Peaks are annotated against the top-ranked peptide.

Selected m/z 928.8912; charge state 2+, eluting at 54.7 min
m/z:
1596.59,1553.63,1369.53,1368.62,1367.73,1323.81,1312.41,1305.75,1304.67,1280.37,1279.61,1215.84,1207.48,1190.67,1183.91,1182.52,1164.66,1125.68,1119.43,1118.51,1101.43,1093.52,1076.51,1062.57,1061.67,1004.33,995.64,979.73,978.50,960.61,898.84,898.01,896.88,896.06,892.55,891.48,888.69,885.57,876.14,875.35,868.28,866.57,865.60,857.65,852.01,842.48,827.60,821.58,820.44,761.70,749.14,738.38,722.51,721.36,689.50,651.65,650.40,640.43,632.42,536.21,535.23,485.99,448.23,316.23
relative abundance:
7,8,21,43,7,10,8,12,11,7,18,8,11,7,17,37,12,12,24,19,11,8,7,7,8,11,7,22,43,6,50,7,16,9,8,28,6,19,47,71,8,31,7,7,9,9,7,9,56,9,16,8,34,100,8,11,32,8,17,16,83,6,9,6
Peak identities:
y4	448.23
y5 +S	535.23
y6 +D	650.40
y7 +A	721.36
y8 +V	820.44
y9 +A	891.48
y10 +S	978.50
y11 +M[Oxidation]	1125.68
y12 +G	1182.52
y14 +GE	1368.62
b12	1207.48
y10-H2O	960.61
b11-H2O	1118.51
b11-NH3	1119.43
b12-NH3	1190.67
y5 isotope	536.21
y7 isotope	722.51
y8 isotope	821.58
y9 isotope	892.55
y14 isotope	1369.53
Candidates:
1) MGEK[Carbamyl]GEGM[Oxidation]SAVADSGESR (0.85)
2) [Carbamyl]-MGEKGEGM[Oxidation]SAVADSGESR (0.05)
Mods: carbamylation on K4 and oxidation on M8 | Elemental formula: C70H117N23O32S2 | Calculated monoisotopic mass: 1855.7676 Da | Precursor mass error: +0.1 ppm | Share of listed intensity explained: 50% | Bonds covered: 10 of 17 | Source protein: Uncharacterized protein (CFC21_095319, A0A9R1LQ49) | Protein positions: 567-584 | Neutral mass: 1855.768 Da

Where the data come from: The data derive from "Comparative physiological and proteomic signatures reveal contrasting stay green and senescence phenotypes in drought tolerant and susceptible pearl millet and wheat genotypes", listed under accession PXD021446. The study covers Triticum aestivum and [Pennisetum] glaucum subsp. monodii. Recorded for this sample: extract: total protein, SDS-PAGE pre-fractionated, in-gel tryptic digest. Proteolysis was carried out with trypsin. Spectra were acquired by CID fragmentation; the instrument was LTQ Orbitrap Elite. Low-resolution MS/MS; allow 0.5 m/z on fragment masses.